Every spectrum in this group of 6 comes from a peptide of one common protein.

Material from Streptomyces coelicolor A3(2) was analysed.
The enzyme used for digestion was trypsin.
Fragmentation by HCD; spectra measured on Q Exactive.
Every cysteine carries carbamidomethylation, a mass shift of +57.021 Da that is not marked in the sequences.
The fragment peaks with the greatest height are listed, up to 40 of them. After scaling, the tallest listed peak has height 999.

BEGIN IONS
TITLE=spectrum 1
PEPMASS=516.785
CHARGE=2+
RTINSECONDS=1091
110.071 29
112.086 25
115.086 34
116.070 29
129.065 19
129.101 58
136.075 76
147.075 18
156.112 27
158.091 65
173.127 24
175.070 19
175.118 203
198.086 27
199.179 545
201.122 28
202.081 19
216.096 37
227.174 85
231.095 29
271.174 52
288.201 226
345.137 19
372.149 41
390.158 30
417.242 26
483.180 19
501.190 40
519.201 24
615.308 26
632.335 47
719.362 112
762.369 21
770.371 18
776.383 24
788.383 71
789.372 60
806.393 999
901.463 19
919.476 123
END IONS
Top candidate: IISSNTELR [99%]
Fragment matches: 175.118 = y1 | 288.201 = y2 | 417.242 = y3 | 632.335 = y5 | 719.362 = y6 | 806.393 = y7 | 919.476 = y8 | 227.174 = b2 | 158.091 = y1-NH3 | 271.174 = y2-NH3 | 615.308 = y5-NH3 | 788.383 = y7-H2O | 789.372 = y7-NH3 | 901.463 = y8-H2O | 199.179 = a2 | 147.075 = internal-SS-CO | 173.127 = internal-IS-CO | 175.070 = internal-SS | 198.086 = internal-NT-H2O | 201.122 = internal-IS | 202.081 = internal-SN | 216.096 = internal-NT | 231.095 = internal-TE | 345.137 = internal-NTE | 390.158 = internal-SSNT | 112.086 = imm(R-NH3)

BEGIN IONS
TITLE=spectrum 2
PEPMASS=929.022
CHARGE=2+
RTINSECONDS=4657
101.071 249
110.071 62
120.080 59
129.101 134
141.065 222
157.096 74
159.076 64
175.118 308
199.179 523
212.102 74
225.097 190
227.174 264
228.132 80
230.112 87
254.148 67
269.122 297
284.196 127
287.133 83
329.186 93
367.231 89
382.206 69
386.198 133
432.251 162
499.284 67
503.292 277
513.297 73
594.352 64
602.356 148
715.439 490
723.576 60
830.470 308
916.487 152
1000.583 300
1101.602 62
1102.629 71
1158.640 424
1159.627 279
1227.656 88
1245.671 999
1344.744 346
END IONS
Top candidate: LLGTQVSGTAVDLVAGTVR [99%]
Fragment matches: 175.118 = y1 | 432.251 = y4 | 503.292 = y5 | 602.356 = y6 | 715.439 = y7 | 830.470 = y8 | 1000.583 = y10 | 1101.602 = y11 | 1158.640 = y12 | 1245.671 = y13 | 1344.744 = y14 | 227.174 = b2 | 284.196 = b3 | 513.297 = b5 | 1227.656 = y13-H2O | 367.231 = b4-H2O | 594.352 = b6-H2O | 199.179 = a2 | 141.065 = internal-GT-H2O | 159.076 = internal-GT | 212.102 = internal-TQ-H2O | 228.132 = internal-QV | 230.112 = internal-TQ | 269.122 = internal-GTQ-H2O | 287.133 = internal-GTQ | 101.071 = imm(Q)

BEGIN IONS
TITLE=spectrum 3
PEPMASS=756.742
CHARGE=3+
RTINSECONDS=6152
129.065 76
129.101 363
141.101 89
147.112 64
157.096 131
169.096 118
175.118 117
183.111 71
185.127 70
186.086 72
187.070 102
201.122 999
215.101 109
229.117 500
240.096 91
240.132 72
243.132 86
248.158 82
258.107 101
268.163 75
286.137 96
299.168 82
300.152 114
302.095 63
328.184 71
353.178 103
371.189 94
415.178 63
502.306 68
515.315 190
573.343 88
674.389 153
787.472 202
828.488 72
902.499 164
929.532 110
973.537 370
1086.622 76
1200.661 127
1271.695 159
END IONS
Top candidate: DLVDALEQLANIADLTAAQKR [99%]
Fragment matches: 175.118 = y1 | 502.306 = y4 | 573.343 = y5 | 674.389 = y6 | 787.472 = y7 | 902.499 = y8 | 973.537 = y9 | 1086.622 = y10 | 1200.661 = y11 | 1271.695 = y12 | 229.117 = b2 | 328.184 = b3 | 201.122 = a2 | 185.127 = internal-AL | 186.086 = internal-AN | 187.070 = internal-DA | 215.101 = internal-VD | 240.096 = internal-EQ-H2O | 243.132 = internal-LE | 258.107 = internal-EQ | 286.137 = internal-VDA | 299.168 = internal-LAN | 300.152 = internal-DAL | 353.178 = internal-LEQ-H2O | 371.189 = internal-LEQ

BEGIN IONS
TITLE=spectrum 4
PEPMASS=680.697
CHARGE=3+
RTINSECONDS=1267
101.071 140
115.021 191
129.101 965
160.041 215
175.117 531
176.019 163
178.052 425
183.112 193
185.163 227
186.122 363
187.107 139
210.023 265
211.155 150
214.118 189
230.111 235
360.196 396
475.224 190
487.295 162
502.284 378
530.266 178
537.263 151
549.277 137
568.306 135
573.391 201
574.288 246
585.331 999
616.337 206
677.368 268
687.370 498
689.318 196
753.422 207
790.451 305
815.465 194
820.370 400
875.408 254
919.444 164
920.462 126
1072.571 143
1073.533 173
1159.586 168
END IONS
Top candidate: RVLTDPAQSGEAKAELAQR [99%]
Fragment matches: 175.117 = y1 | 487.295 = y4 | 616.337 = y5 | 687.370 = y6 | 815.465 = y7 | 1072.571 = y10 | 1159.586 = y11 | 585.331 = b5 | 753.422 = b7 | 568.306 = b5-NH3 | 101.071 = imm(Q)

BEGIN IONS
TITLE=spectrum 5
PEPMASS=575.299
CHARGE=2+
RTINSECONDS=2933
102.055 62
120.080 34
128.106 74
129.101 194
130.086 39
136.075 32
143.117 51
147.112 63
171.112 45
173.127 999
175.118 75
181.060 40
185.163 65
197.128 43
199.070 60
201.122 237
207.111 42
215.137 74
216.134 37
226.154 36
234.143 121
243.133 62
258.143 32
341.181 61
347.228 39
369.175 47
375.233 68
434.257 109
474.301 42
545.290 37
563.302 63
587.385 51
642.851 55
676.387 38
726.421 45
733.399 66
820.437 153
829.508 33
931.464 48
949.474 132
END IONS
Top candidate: SLESGLESLSK [99%]
Fragment matches: 147.112 = y1 | 234.143 = y2 | 347.228 = y3 | 434.257 = y4 | 563.302 = y5 | 676.387 = y6 | 733.399 = y7 | 820.437 = y8 | 949.474 = y9 | 201.122 = b2 | 129.101 = y1-H2O | 130.086 = y1-NH3 | 216.134 = y2-H2O | 545.290 = y5-H2O | 931.464 = y9-H2O | 173.127 = a2 | 143.117 = internal-GL-CO | 171.112 = internal-GL | 215.137 = internal-LE-CO | 243.133 = internal-LE | 258.143 = internal-SGL | 102.055 = imm(E)

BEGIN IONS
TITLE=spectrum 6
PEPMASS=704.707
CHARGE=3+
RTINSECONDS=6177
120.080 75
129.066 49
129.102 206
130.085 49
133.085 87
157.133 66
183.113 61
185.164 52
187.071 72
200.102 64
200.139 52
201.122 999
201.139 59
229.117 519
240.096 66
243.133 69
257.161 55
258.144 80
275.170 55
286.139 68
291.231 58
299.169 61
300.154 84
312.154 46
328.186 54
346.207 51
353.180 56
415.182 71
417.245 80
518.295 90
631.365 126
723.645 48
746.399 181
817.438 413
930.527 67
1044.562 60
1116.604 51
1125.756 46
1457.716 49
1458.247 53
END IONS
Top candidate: DLVDALEQLANIADLTAAQK [99%]
Fragment matches: 275.170 = y2 | 346.207 = y3 | 417.245 = y4 | 518.295 = y5 | 631.365 = y6 | 746.399 = y7 | 817.438 = y8 | 930.527 = y9 | 1044.562 = y10 | 229.117 = b2 | 328.186 = b3 | 129.102 = y1-H2O | 130.085 = y1-NH3 | 257.161 = y2-H2O | 258.144 = y2-NH3 | 201.122 = a2 | 187.071 = internal-DA | 200.102 = internal-AQ | 243.133 = internal-LE | 286.139 = internal-VDA | 299.169 = internal-LAN | 300.154 = internal-DAL

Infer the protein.
ATP synthase subunit delta (atpH, Q9K4D6).

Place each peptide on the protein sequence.
RVLTDPAQSGEAKAELAQR (52-70), LLGTQVSGTAVDLVAGTVR (71-89), DLVDALEQLANIADLTAAQK (97-116), DLVDALEQLANIADLTAAQKR (97-117), IISSNTELR (133-141), SLESGLESLSK (185-195).

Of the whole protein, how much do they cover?
79 out of 274 residues (29%).